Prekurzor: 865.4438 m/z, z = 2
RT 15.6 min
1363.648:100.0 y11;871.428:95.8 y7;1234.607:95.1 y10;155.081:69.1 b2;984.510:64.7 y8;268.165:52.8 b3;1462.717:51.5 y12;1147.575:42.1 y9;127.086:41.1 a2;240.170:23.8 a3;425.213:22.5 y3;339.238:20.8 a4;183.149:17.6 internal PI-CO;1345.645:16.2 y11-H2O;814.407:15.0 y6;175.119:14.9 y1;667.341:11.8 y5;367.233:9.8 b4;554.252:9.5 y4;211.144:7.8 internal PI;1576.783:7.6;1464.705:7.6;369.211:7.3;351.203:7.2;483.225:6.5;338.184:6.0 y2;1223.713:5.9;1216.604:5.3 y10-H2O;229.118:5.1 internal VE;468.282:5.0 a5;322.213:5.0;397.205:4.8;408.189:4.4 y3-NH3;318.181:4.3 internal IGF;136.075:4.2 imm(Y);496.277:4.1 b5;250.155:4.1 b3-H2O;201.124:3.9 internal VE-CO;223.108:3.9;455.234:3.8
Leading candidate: GPIVESYIGFIESYR
Certainty: firm
Modifications: none

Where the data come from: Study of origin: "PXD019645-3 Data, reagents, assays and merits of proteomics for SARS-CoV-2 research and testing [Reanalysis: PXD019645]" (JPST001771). Experimental condition: material: cells. For digestion, trypsin was used. Spectrometer: Orbitrap Fusion Lumos.